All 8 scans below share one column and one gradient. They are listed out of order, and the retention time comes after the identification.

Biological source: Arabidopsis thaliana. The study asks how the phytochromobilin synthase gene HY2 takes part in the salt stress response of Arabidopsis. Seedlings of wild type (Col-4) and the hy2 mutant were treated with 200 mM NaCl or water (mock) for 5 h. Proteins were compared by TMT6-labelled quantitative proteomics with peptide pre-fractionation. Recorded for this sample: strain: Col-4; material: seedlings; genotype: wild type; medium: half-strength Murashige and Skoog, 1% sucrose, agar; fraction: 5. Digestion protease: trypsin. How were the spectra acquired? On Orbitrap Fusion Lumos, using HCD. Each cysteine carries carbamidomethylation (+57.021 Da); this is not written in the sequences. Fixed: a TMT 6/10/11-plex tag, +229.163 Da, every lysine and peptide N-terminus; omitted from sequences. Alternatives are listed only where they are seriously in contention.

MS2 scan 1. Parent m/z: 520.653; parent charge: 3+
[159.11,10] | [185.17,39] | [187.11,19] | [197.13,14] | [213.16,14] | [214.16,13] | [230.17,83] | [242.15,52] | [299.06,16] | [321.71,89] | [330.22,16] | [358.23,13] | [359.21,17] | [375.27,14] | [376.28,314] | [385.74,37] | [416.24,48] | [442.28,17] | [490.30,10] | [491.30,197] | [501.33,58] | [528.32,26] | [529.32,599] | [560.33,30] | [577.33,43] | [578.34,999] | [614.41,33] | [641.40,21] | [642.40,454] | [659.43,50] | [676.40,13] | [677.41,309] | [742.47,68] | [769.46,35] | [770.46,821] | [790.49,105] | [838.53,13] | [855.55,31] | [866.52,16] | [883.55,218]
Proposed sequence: EGLLQLVSDK (99%)
Labelled peaks: y1 (376.28), y2 (491.30), y3 (578.34), y4 (677.41), y5 (790.49), b1 (359.21), b2 (416.24), b3 (529.32), b4 (642.40), b5 (770.46), b6 (883.55), y3-H2O (560.33), b6-NH3 (866.52), a3 (501.33), a4 (614.41), a5 (742.47), a6 (855.55), internal VS-CO (159.11), internal LV-CO (185.17), internal VS (187.11), internal LV (213.16), internal LQ-CO (214.16), internal LQ (242.15), cleaved tag (230.17)
RT (min): 92.8

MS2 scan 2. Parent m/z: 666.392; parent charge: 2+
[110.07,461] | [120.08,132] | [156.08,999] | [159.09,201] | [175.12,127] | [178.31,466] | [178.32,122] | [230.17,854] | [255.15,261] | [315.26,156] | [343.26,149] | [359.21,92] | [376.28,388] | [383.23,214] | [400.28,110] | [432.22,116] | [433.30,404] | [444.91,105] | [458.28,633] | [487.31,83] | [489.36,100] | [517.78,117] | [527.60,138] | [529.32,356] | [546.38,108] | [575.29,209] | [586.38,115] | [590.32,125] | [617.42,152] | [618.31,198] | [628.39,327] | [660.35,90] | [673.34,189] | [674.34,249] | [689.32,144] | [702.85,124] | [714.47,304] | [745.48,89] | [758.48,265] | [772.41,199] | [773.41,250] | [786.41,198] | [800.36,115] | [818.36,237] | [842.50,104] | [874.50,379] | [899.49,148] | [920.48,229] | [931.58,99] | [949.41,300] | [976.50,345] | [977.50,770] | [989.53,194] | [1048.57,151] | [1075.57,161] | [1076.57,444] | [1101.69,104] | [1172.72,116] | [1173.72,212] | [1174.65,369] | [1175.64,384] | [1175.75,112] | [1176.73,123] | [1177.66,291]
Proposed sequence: LDCPAIGK (99%)
Labelled peaks: y1 (376.28), y2 (433.30), y3 (546.38), y4 (617.42), y5 (714.47), y6 (874.50), y7 (989.53), b1 (343.26), b2 (458.28), b3 (618.31), b5 (786.41), b6 (899.49), a1 (315.26), a3 (590.32), cleaved tag (230.17)
RT (min): 53.9

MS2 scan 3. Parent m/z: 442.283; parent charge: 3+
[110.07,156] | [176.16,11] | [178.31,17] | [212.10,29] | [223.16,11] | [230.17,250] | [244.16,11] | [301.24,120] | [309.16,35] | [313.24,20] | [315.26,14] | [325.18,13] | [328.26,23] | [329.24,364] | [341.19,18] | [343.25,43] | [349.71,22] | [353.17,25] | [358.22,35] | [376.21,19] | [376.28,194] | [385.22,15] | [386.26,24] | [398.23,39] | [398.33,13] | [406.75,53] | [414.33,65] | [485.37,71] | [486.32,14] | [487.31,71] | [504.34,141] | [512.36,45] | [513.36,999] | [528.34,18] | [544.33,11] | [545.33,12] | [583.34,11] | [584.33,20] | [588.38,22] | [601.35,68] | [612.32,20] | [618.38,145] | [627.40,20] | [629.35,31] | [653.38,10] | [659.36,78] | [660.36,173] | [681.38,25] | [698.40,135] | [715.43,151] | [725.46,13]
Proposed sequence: VLAPPNQK (99%)
Labelled peaks: y1 (376.28), y2 (504.34), y3 (618.38), y4 (715.43), y4 2+ (358.22), y5 2+ (406.75), b1 (329.24), b3 (513.36), y2-H2O (486.32), y2-NH3 (487.31), y2-NH3 2+ (244.16), y3-NH3 (601.35), y4-NH3 (698.40), y4-NH3 2+ (349.71), y5-NH3 2+ (398.23), a1 (301.24), a2 (414.33), a3 (485.37), internal PN (212.10), internal PPN (309.16), cleaved tag (230.17)
RT (min): 39.3

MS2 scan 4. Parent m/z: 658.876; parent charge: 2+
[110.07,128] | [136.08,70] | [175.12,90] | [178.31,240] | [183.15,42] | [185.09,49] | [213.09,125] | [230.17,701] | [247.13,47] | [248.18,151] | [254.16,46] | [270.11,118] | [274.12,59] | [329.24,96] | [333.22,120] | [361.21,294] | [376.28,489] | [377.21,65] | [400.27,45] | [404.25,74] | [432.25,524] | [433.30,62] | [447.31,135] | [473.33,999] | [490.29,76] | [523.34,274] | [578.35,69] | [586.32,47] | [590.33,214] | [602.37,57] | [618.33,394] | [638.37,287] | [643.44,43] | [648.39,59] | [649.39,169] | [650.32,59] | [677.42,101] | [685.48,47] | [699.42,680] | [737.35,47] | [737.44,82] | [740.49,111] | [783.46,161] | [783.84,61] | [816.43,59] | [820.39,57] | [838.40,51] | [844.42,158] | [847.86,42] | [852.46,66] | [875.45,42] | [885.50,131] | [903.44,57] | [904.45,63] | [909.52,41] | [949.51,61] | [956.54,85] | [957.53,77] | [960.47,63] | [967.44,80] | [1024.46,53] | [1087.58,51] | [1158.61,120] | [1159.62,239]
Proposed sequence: MAWPEPK (99%)
Labelled peaks: y1 (376.28), y2 (473.33), y3 (602.37), y4 (699.42), y5 (885.50), y6 (956.54), b1 (361.21), b2 (432.25), b3 (618.33), b5 (844.42), a1 (333.22), a2 (404.25), a3 (590.33), a5 (816.43), cleaved tag (230.17)
RT (min): 65.3

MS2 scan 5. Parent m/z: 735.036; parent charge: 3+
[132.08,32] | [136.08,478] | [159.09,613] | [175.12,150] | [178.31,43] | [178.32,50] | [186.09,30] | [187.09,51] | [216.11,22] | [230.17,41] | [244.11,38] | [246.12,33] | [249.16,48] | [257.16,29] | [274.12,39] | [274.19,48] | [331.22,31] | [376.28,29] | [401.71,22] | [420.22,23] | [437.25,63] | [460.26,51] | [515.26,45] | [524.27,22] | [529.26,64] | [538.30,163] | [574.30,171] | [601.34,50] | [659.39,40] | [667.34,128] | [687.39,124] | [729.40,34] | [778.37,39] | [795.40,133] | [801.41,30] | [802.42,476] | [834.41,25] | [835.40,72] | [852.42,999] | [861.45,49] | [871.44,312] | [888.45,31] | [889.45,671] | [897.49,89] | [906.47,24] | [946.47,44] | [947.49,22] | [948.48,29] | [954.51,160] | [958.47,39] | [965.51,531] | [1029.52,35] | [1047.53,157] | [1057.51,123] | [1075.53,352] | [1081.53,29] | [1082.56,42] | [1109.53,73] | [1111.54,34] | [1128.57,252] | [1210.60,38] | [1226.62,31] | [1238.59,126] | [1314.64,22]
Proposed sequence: TENLDSWYLGQETYVR (99%)
Labelled peaks: y1 (175.12), y2 (274.19), y3 (437.25), y4 (538.30), y5 (667.34), y6 (795.40), y7 (852.42), y8 (965.51), y9 (1128.57), y10 (1314.64), b1 (331.22), b2 (460.26), b3 (574.30), b4 (687.39), b5 (802.42), b6 (889.45), b7 (1075.53), b8 (1238.59), y2-NH3 (257.16), y3-NH3 (420.22), y6-NH3 (778.37), y7-H2O (834.41), y7-NH3 (835.40), y8-H2O (947.49), y8-NH3 (948.48), y9-NH3 (1111.54), b6-H2O (871.44), b7-H2O (1057.51), a4 (659.39), a6 (861.45), a7 (1047.53), a8 (1210.60), internal GQ (186.09), internal SW-CO (246.12), internal SW (274.12), imm(Y) (136.08), imm(W) (159.09), cleaved tag (230.17)
RT (min): 89.1

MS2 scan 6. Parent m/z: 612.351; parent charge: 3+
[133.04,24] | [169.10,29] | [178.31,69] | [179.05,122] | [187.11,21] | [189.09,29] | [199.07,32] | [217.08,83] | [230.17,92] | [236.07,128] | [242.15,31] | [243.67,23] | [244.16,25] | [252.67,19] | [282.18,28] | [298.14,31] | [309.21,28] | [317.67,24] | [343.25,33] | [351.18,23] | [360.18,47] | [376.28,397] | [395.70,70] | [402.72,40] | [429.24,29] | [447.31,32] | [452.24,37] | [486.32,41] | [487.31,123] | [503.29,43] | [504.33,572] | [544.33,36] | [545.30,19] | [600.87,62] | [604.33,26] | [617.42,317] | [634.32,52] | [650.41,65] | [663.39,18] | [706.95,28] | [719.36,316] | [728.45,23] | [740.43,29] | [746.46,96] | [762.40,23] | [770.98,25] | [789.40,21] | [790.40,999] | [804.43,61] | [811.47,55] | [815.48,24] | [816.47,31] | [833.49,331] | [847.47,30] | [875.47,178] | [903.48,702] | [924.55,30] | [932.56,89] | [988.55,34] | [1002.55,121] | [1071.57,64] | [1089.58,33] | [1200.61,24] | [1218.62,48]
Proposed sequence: ICTDAIVSELQK (99%)
Labelled peaks: y1 (376.28), y2 (504.33), y2 2+ (252.67), y3 (617.42), y3 2+ (309.21), y4 (746.46), y5 (833.49), y6 (932.56), b1 (343.25), b2 (503.29), b3 (604.33), b4 (719.36), b5 (790.40), b6 (903.48), b7 (1002.55), b8 (1089.58), b9 (1218.62), y2-H2O (486.32), y2-NH3 (487.31), y2-NH3 2+ (244.16), y4-H2O (728.45), y5-H2O (815.48), y5-NH3 (816.47), b8-H2O (1071.57), b9-H2O (1200.61), a5 (762.40), internal VS-H2O (169.10), internal VS (187.11), internal TD-CO (189.09), internal TD-H2O (199.07), internal TD (217.08), internal LQ (242.15), imm(C(cam)) (133.04), cleaved tag (230.17)
RT (min): 88.9

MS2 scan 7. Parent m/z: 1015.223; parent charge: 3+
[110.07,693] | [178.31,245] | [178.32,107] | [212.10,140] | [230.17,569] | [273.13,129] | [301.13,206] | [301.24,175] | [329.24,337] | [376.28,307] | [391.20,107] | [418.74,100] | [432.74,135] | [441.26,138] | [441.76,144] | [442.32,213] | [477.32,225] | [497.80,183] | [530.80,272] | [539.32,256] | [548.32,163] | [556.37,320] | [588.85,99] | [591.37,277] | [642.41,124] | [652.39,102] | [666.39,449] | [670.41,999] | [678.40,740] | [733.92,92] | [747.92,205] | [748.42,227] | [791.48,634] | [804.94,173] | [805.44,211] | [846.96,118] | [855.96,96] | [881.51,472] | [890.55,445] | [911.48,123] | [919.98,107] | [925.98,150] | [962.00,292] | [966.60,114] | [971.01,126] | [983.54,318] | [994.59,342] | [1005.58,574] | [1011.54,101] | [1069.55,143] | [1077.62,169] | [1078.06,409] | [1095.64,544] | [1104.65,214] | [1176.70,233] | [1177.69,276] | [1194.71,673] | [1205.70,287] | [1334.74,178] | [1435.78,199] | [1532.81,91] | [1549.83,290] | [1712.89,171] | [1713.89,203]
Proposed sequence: VINNPNITVHYNTETVDVLSNTK (99%)
Labelled peaks: y1 (376.28), y2 (477.32), y3 (591.37), y4 (678.40), y5 (791.48), y6 (890.55), y7 (1005.58), y8 (1104.65), y9 (1205.70), y10 (1334.74), y11 (1435.78), y12 (1549.83), y13 (1712.89), b1 (329.24), b2 (442.32), b3 (556.37), b4 (670.41), b6 (881.51), b7 (994.59), b8 (1095.64), b9 (1194.71), b10 2+ (666.39), b11 2+ (747.92), b12 2+ (804.94), b14 2+ (919.98), y12-NH3 (1532.81), b8-H2O (1077.62), b9-H2O (1176.70), b15-NH3 2+ (962.00), b16-NH3 2+ (1011.54), a1 (301.24), a4 (642.41), a7 (966.60), internal NP (212.10), internal HY-CO (273.13), internal HY (301.13), imm(H) (110.07), cleaved tag (230.17), b11 2+ isotope (748.42), b12 2+ isotope (805.44), b9-H2O isotope (1177.69), y13 isotope (1713.89)
RT (min): 84.6

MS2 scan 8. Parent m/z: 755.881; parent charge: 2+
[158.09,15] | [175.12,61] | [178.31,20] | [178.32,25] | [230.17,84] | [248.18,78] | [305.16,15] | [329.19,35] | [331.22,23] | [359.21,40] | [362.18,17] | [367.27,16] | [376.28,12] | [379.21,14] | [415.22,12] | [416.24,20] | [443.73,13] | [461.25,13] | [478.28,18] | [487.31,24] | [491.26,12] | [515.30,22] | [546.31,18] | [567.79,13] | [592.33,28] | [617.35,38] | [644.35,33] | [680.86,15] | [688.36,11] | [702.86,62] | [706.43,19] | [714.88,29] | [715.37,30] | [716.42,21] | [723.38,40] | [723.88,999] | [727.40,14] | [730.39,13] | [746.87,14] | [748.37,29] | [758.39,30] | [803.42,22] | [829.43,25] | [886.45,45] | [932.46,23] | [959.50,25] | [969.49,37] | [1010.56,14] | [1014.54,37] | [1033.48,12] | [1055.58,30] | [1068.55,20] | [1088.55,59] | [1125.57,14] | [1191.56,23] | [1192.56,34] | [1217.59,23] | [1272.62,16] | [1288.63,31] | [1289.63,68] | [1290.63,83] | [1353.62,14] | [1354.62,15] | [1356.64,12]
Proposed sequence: EGVENAGM(+15.99)VGFR (99%)
Labelled peaks: y1 (175.12), y3 (379.21), y4 (478.28), b1 (359.21), b2 (416.24), b3 (515.30), b4 (644.35), b5 (758.39), b6 (829.43), b7 (886.45), b8 (1033.48), y1-NH3 (158.09), y2-NH3 (305.16), y3-NH3 (362.18), y4-NH3 (461.25), y8-CH4SO (803.42), y9-CH4SO (932.46), y11-CH4SO (1088.55), b8-CH4SO (969.49), b9-CH4SO (1068.55), b10-CH4SO (1125.57), a1 (331.22), a3 (487.31), a5 (730.39), precursor-CH4SO 2+ (723.88), precursor-H2O 2+ (746.87), cleaved tag (230.17)
RT (min): 42.3